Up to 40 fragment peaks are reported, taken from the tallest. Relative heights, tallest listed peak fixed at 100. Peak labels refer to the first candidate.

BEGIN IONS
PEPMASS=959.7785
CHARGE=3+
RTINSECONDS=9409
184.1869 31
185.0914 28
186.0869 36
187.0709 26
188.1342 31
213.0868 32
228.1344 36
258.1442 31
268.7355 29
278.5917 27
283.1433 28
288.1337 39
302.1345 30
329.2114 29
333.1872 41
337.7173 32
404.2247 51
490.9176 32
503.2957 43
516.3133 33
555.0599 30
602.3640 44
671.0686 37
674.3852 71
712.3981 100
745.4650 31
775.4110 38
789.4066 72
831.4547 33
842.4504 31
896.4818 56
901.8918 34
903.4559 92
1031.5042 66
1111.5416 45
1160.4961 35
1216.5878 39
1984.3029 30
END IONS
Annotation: 333.19 [y3 +GTR], 404.22 [y4 +A], 503.30 [y5 +V], 602.36 [y6 +V], 903.46 [y9 +GED], 1031.50 [y10 +Q], 1216.59 [y12 +NA], 187.07 [b2 +DA], 228.13 [VAG internal]
Candidates:
1. DAATGDNIFYGEFLM(+15.99)NAQGEDVVAGTR: 0.90
Modifications: oxidation on M15
Molecular formula: C123H185N33O45S
Intensity explained: 28%
Cleavages seen: 8 of 26
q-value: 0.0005
Species: Chlorobaculum tepidum

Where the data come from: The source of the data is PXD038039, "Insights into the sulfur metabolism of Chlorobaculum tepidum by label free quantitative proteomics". This sample is of Chlorobaculum tepidum TLS origin. Recorded for this sample: material: whole cell lysate; time: 20 hours post incubation. Protease: trypsin. How were the ions fragmented? By HCD.